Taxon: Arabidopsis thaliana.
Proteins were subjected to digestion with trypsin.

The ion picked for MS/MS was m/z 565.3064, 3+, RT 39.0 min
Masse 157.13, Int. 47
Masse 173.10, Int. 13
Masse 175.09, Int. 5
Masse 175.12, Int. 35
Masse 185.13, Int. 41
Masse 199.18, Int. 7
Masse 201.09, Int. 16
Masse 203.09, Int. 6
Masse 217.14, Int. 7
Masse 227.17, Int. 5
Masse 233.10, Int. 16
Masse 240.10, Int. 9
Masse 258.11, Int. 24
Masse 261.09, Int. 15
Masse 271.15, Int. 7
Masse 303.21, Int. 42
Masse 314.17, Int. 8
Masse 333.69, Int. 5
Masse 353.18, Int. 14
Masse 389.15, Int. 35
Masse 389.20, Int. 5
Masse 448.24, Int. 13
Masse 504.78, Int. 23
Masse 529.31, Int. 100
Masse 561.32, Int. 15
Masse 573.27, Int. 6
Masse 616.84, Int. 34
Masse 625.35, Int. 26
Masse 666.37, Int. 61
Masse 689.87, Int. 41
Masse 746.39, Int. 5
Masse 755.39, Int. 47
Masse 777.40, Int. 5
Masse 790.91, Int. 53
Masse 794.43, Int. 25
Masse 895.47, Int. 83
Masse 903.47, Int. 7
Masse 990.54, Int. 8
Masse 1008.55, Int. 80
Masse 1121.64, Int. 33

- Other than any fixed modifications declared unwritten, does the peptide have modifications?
  None to report.

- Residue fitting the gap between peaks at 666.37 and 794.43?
  The gap amounts to 128.06; the matching residue is glutamine (Q) at residue mass 128.06.

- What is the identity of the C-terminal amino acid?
  Arginine (R).

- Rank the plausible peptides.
  LAMEQLLTQHPEKR
Certainty: confident

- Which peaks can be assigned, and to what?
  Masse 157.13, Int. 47 a2
Masse 173.10, Int. 13 ?
Masse 175.09, Int. 5 ?
Masse 175.12, Int. 35 y1
Masse 185.13, Int. 41 b2
Masse 199.18, Int. 7 internal LL-CO
Masse 201.09, Int. 16 ?
Masse 203.09, Int. 6 internal AM
Masse 217.14, Int. 7 ?
Masse 227.17, Int. 5 internal LL
Masse 233.10, Int. 16 internal ME-CO
Masse 240.10, Int. 9 internal EQ-H2O
Masse 258.11, Int. 24 internal EQ
Masse 261.09, Int. 15 internal ME
Masse 271.15, Int. 7 ?
Masse 303.21, Int. 42 y2
Masse 314.17, Int. 8 ?
Masse 333.69, Int. 5 y5^2+
Masse 353.18, Int. 14 ?
Masse 389.15, Int. 35 internal MEQ
Masse 389.20, Int. 5 ?
Masse 448.24, Int. 13 y7^2+
Masse 504.78, Int. 23 y8^2+
Masse 529.31, Int. 100 y4
Masse 561.32, Int. 15 y9^2+
Masse 573.27, Int. 6 b5
Masse 616.84, Int. 34 y10-NH3^2+
Masse 625.35, Int. 26 y10^2+
Masse 666.37, Int. 61 y5
Masse 689.87, Int. 41 y11^2+
Masse 746.39, Int. 5 y12-H2O^2+
Masse 755.39, Int. 47 y12^2+
Masse 777.40, Int. 5 y6-NH3
Masse 790.91, Int. 53 y13^2+
Masse 794.43, Int. 25 y6
Masse 895.47, Int. 83 y7
Masse 903.47, Int. 7 ?
Masse 990.54, Int. 8 y8-H2O
Masse 1008.55, Int. 80 y8
Masse 1121.64, Int. 33 y9